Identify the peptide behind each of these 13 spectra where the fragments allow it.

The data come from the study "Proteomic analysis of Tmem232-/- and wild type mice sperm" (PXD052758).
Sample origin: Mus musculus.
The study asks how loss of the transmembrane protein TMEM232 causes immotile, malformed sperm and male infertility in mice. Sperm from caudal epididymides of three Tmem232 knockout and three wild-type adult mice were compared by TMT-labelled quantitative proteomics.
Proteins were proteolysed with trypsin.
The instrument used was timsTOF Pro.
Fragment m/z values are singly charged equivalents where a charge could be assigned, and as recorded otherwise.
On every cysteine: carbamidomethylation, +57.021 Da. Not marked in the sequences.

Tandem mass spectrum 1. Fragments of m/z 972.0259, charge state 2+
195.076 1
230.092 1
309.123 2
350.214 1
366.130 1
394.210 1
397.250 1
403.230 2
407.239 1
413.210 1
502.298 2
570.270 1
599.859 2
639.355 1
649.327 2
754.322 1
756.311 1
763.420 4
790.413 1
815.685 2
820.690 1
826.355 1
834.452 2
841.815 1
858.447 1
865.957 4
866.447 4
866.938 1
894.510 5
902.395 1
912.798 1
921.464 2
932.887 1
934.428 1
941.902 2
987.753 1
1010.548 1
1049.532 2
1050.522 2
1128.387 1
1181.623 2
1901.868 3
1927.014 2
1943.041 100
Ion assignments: 403.230 is y(3); 502.298 is y(4); 639.355 is y(5); 894.510 is y(8); 1181.623 is y(11); 865.957 is y(16)++; 350.214 is b(3); 407.239 is b(4); 1049.532 is b(10); 1943.041 is p
Peptide call: VIHGNQIATN[+0.9840]GVVHVIDR
Posterior probability: 0.80
Other possibilities: VIHGN[+0.9840]QIATNGVVHVIDR - 0.05
The peaks do not settle the modification site.

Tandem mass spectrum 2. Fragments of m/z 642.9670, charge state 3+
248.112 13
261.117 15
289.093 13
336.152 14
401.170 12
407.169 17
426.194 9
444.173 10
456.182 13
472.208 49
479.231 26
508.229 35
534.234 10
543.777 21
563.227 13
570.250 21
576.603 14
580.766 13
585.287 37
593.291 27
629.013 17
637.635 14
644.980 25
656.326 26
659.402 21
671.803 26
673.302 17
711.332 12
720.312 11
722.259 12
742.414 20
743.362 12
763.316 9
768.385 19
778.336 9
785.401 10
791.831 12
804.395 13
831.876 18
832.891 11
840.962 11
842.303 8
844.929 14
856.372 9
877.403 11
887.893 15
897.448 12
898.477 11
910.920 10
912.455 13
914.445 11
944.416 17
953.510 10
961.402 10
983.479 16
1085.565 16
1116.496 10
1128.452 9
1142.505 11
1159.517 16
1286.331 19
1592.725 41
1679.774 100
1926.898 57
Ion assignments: nothing assigned
Peptide call: not identified

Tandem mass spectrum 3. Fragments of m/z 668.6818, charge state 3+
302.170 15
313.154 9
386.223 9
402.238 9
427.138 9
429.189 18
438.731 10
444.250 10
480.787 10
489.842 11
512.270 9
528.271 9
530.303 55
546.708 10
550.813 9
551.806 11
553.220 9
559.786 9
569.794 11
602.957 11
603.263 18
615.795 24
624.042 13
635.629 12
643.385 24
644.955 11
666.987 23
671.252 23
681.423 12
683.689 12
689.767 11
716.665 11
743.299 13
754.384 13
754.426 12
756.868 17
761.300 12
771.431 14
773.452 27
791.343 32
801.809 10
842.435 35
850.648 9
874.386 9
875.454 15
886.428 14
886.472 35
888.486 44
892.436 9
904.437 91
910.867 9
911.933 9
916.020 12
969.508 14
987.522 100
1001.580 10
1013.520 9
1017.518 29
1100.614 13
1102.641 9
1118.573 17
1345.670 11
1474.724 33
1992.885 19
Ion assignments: 773.452 is y(6); 888.486 is y(7); 1001.580 is y(8); 429.189 is b(3); 761.300 is b(6); 874.386 is b(7); 743.299 is b(6)-H2O
Peptide call: YHQCATIQLDFQLPIR as its M+1 isotope
Posterior probability: 0.50

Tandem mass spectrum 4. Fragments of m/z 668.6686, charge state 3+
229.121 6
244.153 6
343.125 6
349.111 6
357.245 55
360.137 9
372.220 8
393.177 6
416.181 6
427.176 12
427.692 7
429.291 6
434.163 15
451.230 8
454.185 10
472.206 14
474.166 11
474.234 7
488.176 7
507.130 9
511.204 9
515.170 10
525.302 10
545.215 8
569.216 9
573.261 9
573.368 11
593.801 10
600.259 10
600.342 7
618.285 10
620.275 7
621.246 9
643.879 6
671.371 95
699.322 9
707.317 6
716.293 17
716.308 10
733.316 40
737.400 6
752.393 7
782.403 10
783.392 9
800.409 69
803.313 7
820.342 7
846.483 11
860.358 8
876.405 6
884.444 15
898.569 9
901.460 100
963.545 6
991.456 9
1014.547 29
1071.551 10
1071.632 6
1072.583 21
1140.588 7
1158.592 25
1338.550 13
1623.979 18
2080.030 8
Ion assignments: 357.245 is y(3); 671.371 is y(6); 800.409 is y(7); 901.460 is y(8); 451.230 is y(8)++; 1014.547 is y(9); 1071.551 is y(10); 1158.592 is y(11); 618.285 is b(6); 733.316 is b(7); 525.302 is y(5)-NH3; 782.403 is y(7)-H2O; 783.392 is y(7)-NH3; 884.444 is y(8)-NH3; 1140.588 is y(11)-H2O; 716.293 is b(7)-NH3; 360.137 is internal-TEE; 434.163 is internal-FNN[+0.9840]G
Peptide call: IFNN[+0.9840]GADLSGITEENAPLK
Posterior probability: 0.80
Other possibilities: IFN[+0.9840]NGADLSGITEENAPLK - 0.15
The peaks do not settle the modification site.

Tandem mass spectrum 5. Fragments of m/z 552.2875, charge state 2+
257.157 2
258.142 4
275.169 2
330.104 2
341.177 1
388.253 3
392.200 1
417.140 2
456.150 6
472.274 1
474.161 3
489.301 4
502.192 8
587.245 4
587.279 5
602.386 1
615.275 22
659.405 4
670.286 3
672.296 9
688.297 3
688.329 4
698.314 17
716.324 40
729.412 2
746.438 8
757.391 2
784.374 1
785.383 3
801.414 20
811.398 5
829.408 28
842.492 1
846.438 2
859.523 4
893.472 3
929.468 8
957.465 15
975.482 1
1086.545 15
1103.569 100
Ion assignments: 275.169 is y(2); 388.253 is y(3); 489.301 is y(4); 602.386 is y(5); 659.405 is y(6); 746.438 is y(7); 859.523 is y(8); 502.192 is b(5); 615.275 is b(6); 716.324 is b(7); 829.408 is b(8); 957.465 is b(9); 257.157 is y(2)-H2O; 258.142 is y(2)-NH3; 472.274 is y(4)-NH3; 729.412 is y(7)-NH3; 842.492 is y(8)-NH3; 698.314 is b(7)-H2O; 811.398 is b(8)-H2O; 893.472 is b(9)-CH4SO; 587.279 is a(6); 688.329 is a(7); 801.414 is a(8); 929.468 is a(9); 1103.569 is p
Peptide call: M[+15.9949]D[-18.0106]LSGITLQK
Posterior probability: 0.90
Modifications: oxidation on M1 and dehydration on D2
Precursor mass error: -8.0 ppm
Matched intensity: 84%
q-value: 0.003

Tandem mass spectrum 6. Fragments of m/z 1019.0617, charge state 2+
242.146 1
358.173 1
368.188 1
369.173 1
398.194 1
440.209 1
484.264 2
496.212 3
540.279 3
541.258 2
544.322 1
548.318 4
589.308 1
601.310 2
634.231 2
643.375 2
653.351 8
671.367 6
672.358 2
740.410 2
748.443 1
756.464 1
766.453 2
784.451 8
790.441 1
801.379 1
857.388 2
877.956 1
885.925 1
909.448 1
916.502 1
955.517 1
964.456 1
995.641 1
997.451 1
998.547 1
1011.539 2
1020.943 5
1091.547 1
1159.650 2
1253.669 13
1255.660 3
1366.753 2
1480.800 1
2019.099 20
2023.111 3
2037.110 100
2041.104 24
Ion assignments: 548.318 is y(4); 790.441 is y(6); 998.547 is y(8); 1253.669 is y(11); 1366.753 is y(12); 740.410 is y(13)++; 671.367 is b(7); 784.451 is b(8); 368.188 is b(4)-H2O; 369.173 is b(4)-NH3; 540.279 is b(6)-H2O; 541.258 is b(6)-NH3; 653.351 is b(7)-H2O; 766.453 is b(8)-H2O; 643.375 is a(7); 756.464 is a(8); 2037.110 is p
Peptide call: QGTVTAIIPSAHAEIPLYR
Posterior probability: 0.90
Modifications: none
Precursor mass error: +1.7 ppm
Matched intensity: 63%
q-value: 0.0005

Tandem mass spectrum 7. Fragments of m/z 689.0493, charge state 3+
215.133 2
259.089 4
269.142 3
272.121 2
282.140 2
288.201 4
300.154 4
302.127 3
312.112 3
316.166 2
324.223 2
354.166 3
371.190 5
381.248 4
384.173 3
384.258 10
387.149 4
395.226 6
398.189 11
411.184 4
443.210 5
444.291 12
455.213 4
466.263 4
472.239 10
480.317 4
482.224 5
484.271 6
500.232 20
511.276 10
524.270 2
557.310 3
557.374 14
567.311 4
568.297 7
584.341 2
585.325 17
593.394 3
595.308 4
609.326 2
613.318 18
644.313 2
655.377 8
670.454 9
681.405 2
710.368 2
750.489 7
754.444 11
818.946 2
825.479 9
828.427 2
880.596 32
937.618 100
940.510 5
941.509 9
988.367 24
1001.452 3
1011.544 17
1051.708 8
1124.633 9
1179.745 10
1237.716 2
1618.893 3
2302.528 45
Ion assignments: 940.510 is y(9); 1011.544 is y(10); 1124.633 is y(11); 1237.716 is y(12); 472.239 is b(4); 585.325 is b(5); 455.213 is b(4)-NH3; 567.311 is b(5)-H2O; 568.297 is b(5)-NH3
Peptide call: KVN[+0.9840]EIKDILAQSPAAEPLK
Posterior probability: 0.75

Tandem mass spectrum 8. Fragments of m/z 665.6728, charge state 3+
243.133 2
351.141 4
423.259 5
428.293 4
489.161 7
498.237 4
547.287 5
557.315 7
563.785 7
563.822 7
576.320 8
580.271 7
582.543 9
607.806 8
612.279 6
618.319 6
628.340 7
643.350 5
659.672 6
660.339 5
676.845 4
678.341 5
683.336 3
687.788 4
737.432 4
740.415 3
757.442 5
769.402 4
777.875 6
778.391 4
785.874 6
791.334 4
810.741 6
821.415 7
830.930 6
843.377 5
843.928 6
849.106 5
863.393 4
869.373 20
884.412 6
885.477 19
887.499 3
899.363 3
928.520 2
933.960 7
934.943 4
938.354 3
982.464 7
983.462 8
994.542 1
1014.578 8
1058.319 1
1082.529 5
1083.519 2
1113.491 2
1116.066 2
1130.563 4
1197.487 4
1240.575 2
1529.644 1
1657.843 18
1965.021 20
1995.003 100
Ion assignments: 423.259 is y(3); 643.350 is y(5); 885.477 is y(7); 563.822 is y(9)++; 628.340 is y(10)++; 869.373 is b(7); 982.464 is b(8); 676.845 is b(11)++; 777.875 is b(13)-H2O++; 659.672 is p-H2O+++; 983.462 is b(8) iso1
Peptide call: [+26.0157]-SRPEDEELKELYGLYK
Posterior probability: 0.30

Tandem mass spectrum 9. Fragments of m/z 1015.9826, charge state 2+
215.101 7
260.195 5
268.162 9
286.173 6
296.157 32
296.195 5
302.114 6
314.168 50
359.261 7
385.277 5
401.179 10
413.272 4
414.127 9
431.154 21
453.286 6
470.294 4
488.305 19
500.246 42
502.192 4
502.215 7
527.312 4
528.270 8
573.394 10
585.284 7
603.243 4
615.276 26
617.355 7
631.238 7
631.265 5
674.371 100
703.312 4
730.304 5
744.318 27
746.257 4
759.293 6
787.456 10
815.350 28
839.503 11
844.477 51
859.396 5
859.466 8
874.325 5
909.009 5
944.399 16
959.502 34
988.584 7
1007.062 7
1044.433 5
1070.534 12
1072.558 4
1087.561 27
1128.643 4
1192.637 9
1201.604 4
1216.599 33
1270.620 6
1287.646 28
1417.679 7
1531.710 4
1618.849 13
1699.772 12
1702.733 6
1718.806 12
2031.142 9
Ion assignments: 500.246 is y(4); 815.350 is y(7); 431.154 is b(4); 631.265 is b(6); 1216.599 is b(11); 1531.710 is b(14); 414.127 is b(4)-NH3
Peptide call: M[+15.9949]PAN[+0.9840]LSSQRLTEEGTHSR
Posterior probability: 0.40
Other possibilities: MP[+15.9949]AN[+0.9840]LSSQRLTEEGTHSR - 0.05
The peaks do not settle the modification site.

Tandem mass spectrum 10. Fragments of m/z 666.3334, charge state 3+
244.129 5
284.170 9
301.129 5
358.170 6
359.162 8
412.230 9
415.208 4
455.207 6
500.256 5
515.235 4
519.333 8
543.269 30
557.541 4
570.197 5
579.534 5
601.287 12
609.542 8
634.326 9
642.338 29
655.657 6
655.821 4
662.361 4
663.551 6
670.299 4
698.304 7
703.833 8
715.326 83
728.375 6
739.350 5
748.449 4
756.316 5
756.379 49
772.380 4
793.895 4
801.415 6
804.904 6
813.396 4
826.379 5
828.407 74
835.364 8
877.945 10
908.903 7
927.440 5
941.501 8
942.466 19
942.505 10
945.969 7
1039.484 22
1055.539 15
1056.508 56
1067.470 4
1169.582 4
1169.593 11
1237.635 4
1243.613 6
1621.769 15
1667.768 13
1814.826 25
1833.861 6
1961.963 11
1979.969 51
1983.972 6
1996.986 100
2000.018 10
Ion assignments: 284.170 is y(2); 412.230 is y(3); 543.269 is y(4); 642.338 is y(5); 756.379 is y(6); 942.466 is y(7); 1056.508 is y(8); 1169.593 is y(9); 244.129 is b(2); 359.162 is b(3); 601.287 is b(5); 715.326 is b(6); 358.170 is b(6)++; 828.407 is b(7); 941.501 is b(8); 1055.539 is b(9); 739.350 is y(6)-NH3; 1039.484 is y(8)-NH3; 455.207 is b(4)-NH3; 698.304 is b(6)-NH3; 1833.861 is b(15)-NH3; 1996.986 is p; 301.129 is internal-NW
Peptide call: KN[+0.9840]DIENILNWNVMQHK
Posterior probability: 0.95
Modifications: deamidation on N2
Precursor mass error: -2.6 ppm
Matched intensity: 64%
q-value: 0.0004

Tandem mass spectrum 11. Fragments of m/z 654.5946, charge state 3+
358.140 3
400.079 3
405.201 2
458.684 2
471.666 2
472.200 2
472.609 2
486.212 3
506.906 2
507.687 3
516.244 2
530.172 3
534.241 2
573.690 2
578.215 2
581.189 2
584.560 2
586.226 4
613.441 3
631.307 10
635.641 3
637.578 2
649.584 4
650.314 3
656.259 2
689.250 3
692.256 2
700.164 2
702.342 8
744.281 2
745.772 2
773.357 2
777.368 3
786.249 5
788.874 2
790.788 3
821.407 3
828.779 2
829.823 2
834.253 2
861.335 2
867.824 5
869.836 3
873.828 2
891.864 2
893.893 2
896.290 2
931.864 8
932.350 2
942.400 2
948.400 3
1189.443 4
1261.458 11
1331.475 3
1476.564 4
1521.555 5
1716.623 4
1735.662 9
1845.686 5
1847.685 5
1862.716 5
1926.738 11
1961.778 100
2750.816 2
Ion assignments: 534.241 is y(4); 631.307 is y(5); 702.342 is y(6); 948.400 is y(8); 1476.564 is y(12); 867.824 is y(14)++; 1862.716 is y(15); 931.864 is y(15)++; 486.212 is b(4); 786.249 is b(6); 1331.475 is b(11); 516.244 is y(4)-H2O; 1716.623 is y(14)-H2O; 1845.686 is y(15)-NH3; 1961.778 is p
Peptide call: VQEEFDIDMDAPETER, carrying a calcium ion in place of two protons (+37.947 Da) at an undetermined site
Posterior probability: 0.90

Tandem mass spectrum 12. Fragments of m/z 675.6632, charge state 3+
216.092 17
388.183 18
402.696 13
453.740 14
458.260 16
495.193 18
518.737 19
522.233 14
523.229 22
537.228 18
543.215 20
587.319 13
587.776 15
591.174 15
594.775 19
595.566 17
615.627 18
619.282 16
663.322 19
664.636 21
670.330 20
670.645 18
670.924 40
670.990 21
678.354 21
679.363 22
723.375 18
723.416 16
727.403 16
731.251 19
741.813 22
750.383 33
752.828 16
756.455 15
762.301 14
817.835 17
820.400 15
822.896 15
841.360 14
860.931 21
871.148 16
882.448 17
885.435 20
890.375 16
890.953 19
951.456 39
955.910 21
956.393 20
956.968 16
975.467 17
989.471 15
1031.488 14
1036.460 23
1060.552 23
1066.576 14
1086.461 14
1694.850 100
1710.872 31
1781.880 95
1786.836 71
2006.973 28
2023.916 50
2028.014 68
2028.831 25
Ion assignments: nothing assigned
Peptide call: none found

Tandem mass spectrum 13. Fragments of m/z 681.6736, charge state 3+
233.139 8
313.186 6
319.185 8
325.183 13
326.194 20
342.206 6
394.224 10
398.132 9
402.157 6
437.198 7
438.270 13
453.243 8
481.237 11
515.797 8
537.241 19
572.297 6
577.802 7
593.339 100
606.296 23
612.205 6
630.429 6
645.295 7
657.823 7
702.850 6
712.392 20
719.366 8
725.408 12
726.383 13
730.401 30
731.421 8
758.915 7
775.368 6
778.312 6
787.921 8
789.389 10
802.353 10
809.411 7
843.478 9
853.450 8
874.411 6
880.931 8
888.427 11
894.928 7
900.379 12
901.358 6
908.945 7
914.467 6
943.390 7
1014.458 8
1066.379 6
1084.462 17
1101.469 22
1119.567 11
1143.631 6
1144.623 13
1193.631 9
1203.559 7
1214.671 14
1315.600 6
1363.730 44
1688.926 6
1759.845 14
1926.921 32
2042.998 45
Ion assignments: 593.339 is y(5); 730.401 is y(6); 843.478 is y(7); 1143.631 is y(11); 1214.671 is y(12); 537.241 is b(5); 900.379 is b(8); 1101.469 is b(11); 1926.921 is y(18)-NH3; 2042.998 is p; 438.270 is internal-PLNL
Peptide call: VQGHDYEAGGSVIHPLNLH
Posterior probability: 0.90
Modifications: none
Precursor mass error: +1.0 ppm
Matched intensity: 37%
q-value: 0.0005